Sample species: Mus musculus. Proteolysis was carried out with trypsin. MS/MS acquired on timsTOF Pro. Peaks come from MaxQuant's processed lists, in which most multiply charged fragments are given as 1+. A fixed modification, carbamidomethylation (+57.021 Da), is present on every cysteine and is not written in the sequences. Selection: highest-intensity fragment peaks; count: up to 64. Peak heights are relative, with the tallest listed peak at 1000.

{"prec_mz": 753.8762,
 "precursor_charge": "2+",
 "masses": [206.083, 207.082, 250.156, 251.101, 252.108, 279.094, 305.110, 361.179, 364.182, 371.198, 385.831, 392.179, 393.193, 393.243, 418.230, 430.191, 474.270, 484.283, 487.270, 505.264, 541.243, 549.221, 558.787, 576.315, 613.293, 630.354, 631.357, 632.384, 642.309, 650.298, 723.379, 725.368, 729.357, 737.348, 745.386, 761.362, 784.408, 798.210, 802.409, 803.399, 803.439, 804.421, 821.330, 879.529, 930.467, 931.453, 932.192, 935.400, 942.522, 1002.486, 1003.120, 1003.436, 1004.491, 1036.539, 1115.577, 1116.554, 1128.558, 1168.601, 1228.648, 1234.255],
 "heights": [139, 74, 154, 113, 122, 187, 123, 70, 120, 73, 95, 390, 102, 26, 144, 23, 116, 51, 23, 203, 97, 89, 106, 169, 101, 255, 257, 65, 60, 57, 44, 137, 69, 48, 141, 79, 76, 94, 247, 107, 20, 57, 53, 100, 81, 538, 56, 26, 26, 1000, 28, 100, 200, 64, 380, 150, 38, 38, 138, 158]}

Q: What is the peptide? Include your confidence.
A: DYLLAEGDGVLDAR
How sure: firm, 99%

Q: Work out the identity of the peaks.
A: 251.101 is a2 | 279.094 is b2 | 361.179 is y3 | 364.182 is a3 | 392.179 is b3 | 393.193 is y8-NH3^2+ | 474.270 is y4 | 505.264 is b4 | 630.354 is y6 | 745.386 is y7 | 784.408 is y8-H2O | 802.409 is y8 | 931.453 is y9 | 1002.486 is y10 | 1115.577 is y11 | 1128.558 is b11-H2O | 1228.648 is y12

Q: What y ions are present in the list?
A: y3, y4, y6, y7, y8, y9, y10, y11 and y12.